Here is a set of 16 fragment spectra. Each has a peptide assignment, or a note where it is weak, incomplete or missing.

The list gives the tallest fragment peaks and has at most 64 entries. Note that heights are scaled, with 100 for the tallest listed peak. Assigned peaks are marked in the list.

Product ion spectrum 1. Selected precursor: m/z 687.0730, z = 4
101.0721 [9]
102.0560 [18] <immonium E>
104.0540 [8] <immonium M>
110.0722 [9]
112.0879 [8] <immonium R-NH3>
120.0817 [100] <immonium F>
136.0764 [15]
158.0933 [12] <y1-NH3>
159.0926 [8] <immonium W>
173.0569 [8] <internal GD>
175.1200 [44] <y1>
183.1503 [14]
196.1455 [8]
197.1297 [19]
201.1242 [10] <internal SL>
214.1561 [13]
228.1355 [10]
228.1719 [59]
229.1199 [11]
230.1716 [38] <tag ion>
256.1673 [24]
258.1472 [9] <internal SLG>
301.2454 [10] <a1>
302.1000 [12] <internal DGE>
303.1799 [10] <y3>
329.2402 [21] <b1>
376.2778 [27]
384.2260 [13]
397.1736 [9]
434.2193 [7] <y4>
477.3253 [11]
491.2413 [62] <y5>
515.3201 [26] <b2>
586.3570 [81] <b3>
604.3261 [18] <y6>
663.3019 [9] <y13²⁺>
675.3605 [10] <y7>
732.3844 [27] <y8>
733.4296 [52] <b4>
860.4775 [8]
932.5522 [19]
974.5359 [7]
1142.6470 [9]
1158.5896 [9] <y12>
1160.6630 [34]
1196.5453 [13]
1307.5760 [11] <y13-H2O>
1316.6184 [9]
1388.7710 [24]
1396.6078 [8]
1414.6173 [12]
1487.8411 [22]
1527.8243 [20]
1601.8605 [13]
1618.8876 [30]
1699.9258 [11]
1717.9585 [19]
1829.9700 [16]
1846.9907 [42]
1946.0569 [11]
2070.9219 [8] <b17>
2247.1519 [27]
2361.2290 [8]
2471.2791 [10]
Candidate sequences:
  [TMT6plex]-VWAFLGDGETDEPESLGAIGMAGR with a calcium ion in place of two protons (+37.947 Da) (unlocalised), 90%

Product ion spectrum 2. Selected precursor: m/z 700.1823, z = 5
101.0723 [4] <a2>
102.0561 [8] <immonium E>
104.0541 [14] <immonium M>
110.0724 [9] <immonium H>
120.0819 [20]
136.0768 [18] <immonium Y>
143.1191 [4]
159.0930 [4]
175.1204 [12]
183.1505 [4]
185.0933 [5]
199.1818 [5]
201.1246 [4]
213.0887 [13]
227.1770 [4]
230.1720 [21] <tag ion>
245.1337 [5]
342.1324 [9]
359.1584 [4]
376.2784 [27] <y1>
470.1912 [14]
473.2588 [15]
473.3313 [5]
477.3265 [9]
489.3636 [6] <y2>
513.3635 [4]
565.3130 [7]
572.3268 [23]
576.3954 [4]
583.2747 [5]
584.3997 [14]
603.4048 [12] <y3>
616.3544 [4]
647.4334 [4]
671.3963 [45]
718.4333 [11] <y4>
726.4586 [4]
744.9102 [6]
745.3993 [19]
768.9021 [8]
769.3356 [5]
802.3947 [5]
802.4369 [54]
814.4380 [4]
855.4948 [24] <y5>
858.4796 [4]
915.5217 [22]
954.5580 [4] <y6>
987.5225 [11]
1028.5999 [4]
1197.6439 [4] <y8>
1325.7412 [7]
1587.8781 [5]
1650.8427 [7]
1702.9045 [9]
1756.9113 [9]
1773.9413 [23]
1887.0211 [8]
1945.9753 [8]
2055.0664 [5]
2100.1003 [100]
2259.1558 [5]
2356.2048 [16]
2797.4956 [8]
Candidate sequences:
  GADVVMILLPDEQIADVYK[TMT6plex]NEVHDNIK[TMT6plex], 90%

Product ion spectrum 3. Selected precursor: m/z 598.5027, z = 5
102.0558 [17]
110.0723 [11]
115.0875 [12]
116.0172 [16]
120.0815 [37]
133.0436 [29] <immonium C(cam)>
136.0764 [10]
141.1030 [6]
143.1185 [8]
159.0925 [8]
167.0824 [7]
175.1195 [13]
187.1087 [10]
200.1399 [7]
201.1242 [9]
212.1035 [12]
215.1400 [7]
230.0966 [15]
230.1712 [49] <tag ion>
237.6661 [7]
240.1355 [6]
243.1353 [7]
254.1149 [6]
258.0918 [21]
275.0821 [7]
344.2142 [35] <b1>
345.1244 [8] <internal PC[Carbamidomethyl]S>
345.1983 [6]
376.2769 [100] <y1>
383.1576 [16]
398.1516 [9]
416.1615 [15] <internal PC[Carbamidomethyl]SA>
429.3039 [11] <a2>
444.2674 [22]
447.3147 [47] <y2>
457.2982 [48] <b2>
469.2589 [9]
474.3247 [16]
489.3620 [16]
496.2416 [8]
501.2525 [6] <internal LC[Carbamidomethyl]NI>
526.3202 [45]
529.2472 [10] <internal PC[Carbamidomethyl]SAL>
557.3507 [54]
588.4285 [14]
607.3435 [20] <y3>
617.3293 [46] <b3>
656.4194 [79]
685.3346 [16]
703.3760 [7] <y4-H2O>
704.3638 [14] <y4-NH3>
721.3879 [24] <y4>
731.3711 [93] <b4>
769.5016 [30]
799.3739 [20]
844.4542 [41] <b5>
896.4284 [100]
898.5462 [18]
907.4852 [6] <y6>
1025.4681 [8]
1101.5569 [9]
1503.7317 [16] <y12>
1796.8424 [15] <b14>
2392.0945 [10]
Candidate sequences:
  [TMT6plex]-NLC[Carbamidomethyl]NIPC[Carbamidomethyl]SALLSSDITASVNC[Carbamidomethyl]AK[TMT6plex] and a sodium ion in place of a proton (+21.982 Da), position not fixed by the fragments, 90%

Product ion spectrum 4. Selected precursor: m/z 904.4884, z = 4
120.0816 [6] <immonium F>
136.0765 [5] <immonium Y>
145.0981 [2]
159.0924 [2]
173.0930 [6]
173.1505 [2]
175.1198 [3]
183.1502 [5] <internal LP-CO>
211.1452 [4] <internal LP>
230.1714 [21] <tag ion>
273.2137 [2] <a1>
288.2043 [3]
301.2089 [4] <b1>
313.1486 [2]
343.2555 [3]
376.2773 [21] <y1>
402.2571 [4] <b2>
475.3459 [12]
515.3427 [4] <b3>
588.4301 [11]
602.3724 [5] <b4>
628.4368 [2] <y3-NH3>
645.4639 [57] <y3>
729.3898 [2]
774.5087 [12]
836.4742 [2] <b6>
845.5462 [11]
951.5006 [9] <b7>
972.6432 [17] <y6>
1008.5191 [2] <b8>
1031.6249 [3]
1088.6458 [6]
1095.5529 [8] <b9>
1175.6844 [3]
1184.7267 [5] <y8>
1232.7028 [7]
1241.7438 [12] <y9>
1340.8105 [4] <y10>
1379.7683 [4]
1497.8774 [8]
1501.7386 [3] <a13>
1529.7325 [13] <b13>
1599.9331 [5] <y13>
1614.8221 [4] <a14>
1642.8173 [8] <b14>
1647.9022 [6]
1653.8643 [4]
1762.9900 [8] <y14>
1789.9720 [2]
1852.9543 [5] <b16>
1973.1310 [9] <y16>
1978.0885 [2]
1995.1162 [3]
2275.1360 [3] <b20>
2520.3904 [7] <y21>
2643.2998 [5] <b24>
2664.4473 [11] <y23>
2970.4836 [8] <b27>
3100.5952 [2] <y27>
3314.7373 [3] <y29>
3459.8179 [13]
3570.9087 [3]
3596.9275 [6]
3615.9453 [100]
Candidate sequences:
  [TMT6plex]-ATLSFSDGSPSVELPIYTGTVGPDVIDIRK[TMT6plex] and a sodium ion in place of a proton (+21.982 Da), position not fixed by the fragments, 90%

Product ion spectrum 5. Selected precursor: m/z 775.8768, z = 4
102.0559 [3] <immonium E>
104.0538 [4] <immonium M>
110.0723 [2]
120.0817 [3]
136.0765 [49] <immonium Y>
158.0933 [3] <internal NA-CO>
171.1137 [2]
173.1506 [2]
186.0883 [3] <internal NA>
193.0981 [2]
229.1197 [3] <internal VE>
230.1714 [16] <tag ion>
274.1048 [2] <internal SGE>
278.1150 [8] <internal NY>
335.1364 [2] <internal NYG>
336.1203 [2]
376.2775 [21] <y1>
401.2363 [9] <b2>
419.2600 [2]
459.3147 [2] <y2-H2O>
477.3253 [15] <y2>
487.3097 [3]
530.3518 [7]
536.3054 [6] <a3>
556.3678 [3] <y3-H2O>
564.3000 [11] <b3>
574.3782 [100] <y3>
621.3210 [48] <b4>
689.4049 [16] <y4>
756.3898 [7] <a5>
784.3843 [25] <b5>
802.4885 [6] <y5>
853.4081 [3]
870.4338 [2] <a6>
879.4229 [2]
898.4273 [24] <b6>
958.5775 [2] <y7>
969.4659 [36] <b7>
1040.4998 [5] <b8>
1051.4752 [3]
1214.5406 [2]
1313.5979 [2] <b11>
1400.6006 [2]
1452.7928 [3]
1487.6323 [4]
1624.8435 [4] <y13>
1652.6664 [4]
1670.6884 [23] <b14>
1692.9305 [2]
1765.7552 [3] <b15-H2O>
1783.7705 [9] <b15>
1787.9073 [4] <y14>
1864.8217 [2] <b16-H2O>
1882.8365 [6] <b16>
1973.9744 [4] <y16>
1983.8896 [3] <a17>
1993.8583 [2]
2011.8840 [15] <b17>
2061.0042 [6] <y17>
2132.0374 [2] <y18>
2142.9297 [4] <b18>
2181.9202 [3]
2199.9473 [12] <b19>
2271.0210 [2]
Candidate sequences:
  [TMT6plex]-GNYGYNAASGEYGDLVEMGVLDPTK[TMT6plex], carrying a sodium ion in place of a proton (+21.982 Da) at an undetermined site, 90%

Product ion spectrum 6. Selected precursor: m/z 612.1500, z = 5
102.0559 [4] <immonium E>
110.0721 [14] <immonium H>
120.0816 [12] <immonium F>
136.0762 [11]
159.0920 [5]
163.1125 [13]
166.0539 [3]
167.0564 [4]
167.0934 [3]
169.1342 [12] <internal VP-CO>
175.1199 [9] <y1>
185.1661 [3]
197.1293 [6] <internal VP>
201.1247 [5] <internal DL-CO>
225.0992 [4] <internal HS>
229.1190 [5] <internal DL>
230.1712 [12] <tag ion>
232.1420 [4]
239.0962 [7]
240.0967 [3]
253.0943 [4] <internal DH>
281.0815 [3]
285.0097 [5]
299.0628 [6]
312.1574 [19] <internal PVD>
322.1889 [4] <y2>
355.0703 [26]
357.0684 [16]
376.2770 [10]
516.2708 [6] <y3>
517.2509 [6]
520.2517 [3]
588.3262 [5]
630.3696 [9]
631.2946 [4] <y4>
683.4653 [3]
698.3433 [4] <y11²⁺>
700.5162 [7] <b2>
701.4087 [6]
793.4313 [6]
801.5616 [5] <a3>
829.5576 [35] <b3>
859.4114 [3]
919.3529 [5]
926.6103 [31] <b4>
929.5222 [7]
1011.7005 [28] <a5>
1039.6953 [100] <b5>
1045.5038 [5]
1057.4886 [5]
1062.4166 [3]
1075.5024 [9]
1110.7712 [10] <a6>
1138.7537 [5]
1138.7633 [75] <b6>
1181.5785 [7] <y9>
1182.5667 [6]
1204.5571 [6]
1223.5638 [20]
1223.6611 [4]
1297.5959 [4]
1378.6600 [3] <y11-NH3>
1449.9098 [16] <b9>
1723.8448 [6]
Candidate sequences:
  [TMT6plex]-K[TMT6plex]IEPLVPVDLVVDHSVQVDH[Carbamidomethyl]FR, 75%
  other, 25%

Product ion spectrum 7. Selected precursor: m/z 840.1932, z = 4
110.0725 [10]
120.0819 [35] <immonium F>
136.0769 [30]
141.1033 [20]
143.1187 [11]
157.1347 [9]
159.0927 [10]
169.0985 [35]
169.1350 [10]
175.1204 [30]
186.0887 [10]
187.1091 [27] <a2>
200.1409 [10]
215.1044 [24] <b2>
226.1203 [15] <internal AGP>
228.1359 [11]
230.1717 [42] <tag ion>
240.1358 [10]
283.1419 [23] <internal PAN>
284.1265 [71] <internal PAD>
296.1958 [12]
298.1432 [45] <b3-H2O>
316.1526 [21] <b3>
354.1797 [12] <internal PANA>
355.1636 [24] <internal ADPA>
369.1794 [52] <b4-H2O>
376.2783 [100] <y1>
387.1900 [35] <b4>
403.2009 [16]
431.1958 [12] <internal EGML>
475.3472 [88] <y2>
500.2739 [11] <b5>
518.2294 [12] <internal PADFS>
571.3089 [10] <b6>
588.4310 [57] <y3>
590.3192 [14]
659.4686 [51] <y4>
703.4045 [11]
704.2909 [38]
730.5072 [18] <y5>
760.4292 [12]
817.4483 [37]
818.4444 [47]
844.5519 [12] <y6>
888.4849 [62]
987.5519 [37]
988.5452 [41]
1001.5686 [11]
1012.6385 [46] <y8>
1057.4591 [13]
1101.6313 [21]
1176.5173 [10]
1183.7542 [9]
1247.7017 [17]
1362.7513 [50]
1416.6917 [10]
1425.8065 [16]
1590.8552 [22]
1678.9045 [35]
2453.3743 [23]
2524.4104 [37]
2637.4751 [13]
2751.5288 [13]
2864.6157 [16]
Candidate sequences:
  DVTAIAGPSSEGMLVTLPADFSADPANAALVK[TMT6plex], 90%

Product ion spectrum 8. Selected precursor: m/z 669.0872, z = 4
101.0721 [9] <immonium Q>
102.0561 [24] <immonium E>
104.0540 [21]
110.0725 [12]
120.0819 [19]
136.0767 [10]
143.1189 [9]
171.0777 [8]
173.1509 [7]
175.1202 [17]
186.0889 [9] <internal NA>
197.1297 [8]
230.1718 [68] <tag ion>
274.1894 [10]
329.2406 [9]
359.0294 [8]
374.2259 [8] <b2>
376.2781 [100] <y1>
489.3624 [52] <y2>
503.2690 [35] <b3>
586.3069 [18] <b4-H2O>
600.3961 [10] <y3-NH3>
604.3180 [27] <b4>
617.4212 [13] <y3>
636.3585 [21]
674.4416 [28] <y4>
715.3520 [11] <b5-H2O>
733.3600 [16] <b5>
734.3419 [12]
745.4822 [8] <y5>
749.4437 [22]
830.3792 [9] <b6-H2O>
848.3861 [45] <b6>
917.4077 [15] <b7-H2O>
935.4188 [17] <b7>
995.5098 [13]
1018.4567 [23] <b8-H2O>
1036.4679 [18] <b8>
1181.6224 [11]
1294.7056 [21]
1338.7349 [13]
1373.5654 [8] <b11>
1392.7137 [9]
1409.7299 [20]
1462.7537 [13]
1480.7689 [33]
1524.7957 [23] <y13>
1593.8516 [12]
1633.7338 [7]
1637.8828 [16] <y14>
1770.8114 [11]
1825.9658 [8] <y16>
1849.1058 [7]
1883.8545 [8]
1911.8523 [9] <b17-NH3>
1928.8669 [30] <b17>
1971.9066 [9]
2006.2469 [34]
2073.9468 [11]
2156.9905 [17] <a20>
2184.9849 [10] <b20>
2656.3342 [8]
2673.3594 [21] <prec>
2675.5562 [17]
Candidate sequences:
  [TMT6plex]-SGETEDSTIADIAVGTNAGQIK[TMT6plex] plus a calcium ion in place of two protons (+37.947 Da), site not determined, 90%

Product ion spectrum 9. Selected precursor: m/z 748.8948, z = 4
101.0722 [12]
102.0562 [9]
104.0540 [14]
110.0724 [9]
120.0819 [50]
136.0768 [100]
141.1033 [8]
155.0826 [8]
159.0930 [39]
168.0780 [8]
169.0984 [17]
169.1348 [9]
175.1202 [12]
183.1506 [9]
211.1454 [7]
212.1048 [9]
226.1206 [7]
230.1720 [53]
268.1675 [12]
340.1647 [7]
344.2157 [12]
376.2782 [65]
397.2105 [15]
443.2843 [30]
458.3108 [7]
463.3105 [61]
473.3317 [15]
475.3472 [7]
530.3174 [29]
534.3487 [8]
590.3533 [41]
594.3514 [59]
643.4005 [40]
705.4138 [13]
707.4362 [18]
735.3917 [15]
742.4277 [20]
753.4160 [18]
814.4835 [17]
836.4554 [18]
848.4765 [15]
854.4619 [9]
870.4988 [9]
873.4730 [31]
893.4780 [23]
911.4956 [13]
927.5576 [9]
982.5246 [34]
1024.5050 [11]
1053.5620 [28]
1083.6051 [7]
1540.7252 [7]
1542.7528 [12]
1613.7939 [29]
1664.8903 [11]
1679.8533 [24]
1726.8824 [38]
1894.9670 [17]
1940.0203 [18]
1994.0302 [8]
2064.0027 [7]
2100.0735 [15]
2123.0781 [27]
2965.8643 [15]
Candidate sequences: unidentified

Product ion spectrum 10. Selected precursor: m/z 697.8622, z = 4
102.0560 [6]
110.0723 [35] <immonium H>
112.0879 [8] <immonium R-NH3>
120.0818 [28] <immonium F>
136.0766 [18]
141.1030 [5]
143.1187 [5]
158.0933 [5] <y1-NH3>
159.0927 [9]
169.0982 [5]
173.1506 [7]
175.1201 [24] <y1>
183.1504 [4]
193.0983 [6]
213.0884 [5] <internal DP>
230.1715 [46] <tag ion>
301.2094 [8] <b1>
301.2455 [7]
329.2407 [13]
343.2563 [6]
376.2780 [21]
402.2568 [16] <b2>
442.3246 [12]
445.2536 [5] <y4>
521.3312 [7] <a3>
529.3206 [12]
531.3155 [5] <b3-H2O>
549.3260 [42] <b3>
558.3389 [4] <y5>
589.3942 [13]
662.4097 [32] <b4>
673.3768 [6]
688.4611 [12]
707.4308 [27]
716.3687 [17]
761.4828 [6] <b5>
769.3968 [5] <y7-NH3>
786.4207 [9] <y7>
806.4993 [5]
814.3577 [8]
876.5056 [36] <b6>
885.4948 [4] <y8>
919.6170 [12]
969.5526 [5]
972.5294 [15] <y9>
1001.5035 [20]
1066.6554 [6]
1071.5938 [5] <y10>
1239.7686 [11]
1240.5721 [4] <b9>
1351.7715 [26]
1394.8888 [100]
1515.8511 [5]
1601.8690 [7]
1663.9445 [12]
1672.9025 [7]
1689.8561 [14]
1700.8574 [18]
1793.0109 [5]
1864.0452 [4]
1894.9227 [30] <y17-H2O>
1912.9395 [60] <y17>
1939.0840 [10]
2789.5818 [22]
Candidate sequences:
  [TMT6plex]-ATFIVDPDNVIQHVSVNNLNVGR and a calcium ion in place of two protons (+37.947 Da), position not fixed by the fragments, 90%

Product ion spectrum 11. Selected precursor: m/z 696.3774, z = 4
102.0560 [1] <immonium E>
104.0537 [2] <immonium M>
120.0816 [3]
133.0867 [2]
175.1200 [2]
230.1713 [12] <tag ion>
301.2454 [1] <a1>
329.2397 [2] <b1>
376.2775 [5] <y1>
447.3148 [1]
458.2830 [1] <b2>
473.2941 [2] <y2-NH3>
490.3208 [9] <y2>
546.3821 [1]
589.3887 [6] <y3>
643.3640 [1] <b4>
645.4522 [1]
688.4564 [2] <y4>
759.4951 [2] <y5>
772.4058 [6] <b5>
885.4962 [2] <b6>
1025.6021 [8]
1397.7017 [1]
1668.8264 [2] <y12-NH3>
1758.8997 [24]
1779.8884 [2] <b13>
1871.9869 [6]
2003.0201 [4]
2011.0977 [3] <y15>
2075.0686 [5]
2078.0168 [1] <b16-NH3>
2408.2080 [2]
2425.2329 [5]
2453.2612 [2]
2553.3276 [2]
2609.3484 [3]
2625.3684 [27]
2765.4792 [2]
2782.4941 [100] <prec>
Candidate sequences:
  [TMT6plex]-VEGQELLVMREEDIMAVVNK[TMT6plex] plus a sodium ion in place of a proton (+21.982 Da), site not determined, 90%

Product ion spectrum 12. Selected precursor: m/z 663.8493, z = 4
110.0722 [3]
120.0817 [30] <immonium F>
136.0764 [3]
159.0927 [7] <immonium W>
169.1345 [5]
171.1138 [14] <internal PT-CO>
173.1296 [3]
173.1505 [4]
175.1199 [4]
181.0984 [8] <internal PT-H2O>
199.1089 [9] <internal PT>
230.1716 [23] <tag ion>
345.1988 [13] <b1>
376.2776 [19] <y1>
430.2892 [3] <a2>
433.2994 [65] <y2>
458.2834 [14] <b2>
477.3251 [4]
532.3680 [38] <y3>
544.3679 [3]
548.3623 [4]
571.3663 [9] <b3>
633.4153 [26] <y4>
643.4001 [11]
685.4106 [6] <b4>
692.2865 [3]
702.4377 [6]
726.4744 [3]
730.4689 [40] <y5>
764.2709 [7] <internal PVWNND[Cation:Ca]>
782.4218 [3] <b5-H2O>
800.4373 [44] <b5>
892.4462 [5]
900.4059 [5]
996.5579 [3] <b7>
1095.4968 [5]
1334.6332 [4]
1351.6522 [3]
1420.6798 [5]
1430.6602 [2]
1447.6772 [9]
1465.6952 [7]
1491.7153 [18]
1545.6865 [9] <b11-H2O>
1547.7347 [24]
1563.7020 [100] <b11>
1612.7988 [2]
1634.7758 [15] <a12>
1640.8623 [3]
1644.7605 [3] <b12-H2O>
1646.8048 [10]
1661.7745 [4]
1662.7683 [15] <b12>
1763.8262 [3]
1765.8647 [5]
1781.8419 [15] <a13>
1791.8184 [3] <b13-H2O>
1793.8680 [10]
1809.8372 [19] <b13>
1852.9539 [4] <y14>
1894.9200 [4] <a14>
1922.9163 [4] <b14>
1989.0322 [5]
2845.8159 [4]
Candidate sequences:
  [TMT6plex]-DLINDPVWNNDVFLPTVGK[TMT6plex] and a calcium ion in place of two protons (+37.947 Da), position not fixed by the fragments, 90%

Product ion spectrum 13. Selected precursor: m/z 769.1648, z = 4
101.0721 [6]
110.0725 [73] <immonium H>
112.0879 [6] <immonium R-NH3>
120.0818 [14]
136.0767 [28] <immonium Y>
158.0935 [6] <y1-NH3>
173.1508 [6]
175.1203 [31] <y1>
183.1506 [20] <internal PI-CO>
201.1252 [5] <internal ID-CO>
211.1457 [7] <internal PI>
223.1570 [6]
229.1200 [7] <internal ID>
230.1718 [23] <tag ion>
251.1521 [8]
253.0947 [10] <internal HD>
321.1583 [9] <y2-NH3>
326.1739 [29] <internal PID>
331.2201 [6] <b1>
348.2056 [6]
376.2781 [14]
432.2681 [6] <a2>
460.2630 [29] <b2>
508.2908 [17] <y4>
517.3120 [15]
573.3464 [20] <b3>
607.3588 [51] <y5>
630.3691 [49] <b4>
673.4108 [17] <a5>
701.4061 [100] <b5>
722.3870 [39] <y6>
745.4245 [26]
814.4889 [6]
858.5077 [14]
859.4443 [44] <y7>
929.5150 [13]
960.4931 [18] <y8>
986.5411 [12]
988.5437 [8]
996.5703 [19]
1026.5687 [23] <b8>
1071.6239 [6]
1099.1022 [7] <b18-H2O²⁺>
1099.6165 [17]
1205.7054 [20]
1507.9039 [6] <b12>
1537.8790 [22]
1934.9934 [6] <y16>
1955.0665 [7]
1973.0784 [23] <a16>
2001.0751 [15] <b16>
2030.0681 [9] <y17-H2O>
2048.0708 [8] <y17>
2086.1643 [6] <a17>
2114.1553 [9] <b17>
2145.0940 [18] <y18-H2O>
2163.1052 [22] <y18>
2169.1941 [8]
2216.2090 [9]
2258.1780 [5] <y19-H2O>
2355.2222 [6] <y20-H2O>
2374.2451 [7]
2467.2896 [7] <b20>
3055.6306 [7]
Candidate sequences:
  [TMT6plex]-TEIGAPIDIVLRP[Oxidation]GC[Carbamidomethyl]YLTHDVGIYR, 70%
  other, 30%

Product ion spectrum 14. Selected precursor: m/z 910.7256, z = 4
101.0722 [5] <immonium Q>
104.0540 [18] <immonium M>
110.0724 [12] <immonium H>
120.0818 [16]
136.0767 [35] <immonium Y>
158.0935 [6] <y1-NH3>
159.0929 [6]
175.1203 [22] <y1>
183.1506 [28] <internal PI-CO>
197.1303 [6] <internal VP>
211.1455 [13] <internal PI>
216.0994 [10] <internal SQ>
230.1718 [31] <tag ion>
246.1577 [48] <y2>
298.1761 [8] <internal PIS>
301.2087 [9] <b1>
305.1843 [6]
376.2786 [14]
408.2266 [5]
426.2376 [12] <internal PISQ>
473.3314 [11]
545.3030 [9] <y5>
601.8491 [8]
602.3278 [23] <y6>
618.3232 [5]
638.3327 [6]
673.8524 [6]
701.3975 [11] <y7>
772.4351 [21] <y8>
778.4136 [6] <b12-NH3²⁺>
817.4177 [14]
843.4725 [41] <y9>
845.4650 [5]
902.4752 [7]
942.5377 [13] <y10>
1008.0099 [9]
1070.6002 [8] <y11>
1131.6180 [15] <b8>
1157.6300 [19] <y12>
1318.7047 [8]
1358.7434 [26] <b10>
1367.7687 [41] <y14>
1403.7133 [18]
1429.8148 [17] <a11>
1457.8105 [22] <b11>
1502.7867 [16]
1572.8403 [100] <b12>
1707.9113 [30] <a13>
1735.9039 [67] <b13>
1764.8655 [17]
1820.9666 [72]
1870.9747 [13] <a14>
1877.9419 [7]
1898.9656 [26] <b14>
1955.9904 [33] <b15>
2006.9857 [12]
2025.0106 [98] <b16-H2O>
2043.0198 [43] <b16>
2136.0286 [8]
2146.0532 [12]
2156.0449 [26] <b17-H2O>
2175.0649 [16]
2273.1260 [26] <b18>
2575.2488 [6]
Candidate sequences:
  [TMT6plex]-AH[Carbamidomethyl]TGLLDHVQVDYYGSMVPISQVAAVGLADAR, 35%
  [TMT6plex]-AHTGLLDH[Carbamidomethyl]VQVDYYGSMVPISQVAAVGLADAR, 35%
  other, 30%
The peaks do not settle the modification site.

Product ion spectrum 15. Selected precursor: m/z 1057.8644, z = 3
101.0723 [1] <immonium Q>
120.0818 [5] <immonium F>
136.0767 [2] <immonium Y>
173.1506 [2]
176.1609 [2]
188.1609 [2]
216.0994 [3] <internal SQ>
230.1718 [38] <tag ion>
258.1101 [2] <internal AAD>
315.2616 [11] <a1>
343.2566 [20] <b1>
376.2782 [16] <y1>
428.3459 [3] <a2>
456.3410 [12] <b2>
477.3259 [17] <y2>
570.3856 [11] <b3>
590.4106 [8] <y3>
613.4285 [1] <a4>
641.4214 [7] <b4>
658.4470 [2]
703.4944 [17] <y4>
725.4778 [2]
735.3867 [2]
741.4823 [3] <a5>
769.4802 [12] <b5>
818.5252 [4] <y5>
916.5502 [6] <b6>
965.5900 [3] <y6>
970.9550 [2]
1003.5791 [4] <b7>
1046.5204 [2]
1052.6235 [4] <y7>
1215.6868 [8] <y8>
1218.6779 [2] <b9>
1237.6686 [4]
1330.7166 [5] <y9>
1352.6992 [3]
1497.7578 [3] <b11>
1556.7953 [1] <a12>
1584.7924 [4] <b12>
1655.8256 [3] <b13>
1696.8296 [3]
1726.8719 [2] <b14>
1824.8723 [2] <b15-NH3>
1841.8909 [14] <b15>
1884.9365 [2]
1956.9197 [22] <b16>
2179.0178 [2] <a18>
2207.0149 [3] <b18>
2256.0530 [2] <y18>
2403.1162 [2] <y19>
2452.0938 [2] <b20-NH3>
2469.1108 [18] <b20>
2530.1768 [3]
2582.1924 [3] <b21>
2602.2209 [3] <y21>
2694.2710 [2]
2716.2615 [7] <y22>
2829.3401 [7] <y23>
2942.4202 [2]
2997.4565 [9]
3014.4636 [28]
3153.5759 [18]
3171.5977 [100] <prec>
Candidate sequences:
  [TMT6plex]-LINAQFSQSQESAADDYSFDLLTK[TMT6plex] plus a sodium ion in place of a proton (+21.982 Da), site not determined, 90%

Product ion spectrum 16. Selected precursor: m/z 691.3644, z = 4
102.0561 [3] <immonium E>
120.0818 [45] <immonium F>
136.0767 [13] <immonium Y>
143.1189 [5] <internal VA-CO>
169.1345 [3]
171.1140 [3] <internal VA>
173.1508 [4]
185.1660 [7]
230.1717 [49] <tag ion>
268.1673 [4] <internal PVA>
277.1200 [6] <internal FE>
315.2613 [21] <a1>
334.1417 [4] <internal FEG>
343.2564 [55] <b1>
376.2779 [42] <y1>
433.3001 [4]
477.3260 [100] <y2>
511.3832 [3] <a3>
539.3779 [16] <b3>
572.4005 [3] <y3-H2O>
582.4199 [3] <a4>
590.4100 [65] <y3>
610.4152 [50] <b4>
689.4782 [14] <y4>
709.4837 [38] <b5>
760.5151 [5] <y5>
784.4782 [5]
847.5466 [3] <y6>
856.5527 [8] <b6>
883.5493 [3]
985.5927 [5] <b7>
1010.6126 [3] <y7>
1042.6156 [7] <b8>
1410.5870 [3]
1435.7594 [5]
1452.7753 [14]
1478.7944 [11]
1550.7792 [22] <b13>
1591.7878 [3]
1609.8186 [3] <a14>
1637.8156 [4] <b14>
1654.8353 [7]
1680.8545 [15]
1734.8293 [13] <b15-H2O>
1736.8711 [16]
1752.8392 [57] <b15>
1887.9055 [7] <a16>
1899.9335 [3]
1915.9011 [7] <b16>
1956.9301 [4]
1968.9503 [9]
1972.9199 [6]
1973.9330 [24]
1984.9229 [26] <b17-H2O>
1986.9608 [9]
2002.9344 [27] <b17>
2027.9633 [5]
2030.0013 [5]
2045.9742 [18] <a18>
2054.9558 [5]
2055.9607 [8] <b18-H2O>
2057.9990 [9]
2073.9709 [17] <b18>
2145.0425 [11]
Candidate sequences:
  [TMT6plex]-IPVAVFEGINAGDSDYSAVITK[TMT6plex] with a calcium ion in place of two protons (+37.947 Da); the site is not settled, 90%

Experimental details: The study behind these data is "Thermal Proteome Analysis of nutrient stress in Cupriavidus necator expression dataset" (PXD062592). Material from Cupriavidus necator H16 was analysed. Digested with trypsin. Acquisition instrument: Q Exactive. Charge deconvolution was applied to those fragments whose charge was readable.